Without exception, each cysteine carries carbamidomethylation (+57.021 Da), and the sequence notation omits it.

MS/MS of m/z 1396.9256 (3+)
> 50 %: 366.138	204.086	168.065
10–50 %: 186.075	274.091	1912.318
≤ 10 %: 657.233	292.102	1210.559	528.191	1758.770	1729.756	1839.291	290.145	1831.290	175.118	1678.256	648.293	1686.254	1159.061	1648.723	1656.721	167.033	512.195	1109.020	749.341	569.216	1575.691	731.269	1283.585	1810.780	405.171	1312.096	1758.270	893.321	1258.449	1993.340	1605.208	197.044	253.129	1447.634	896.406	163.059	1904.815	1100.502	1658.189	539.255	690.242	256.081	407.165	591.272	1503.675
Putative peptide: SLGSGGSVSQLFSNFTGSVDDR, glycosylated (about 1972 Da of glycan, composition uncertain) (confidence 90%)
Neutral mass: 4187.755 Da
Marked peaks: 168.065 is ox HexNAc-2H2O; 175.118 is y1; 186.075 is ox HexNAc-H2O; 204.086 is ox HexNAc; 290.145 is y2; 366.138 is ox HexHexNAc; 405.171 is y3; 512.195 is ox HexHexNAcFuc; 528.191 is ox Hex2HexNAc; 591.272 is y5; 648.293 is y6; 749.341 is y7; 896.406 is y8; 1109.020 is Y0 2+; 1210.559 is Y1 2+; 1283.585 is Y1+Fuc 2+; 1312.096 is Y2 2+

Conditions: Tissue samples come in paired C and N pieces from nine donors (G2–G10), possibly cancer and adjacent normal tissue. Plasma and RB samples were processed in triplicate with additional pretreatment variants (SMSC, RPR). The protease here was trypsin. Fragmentation type: HCD.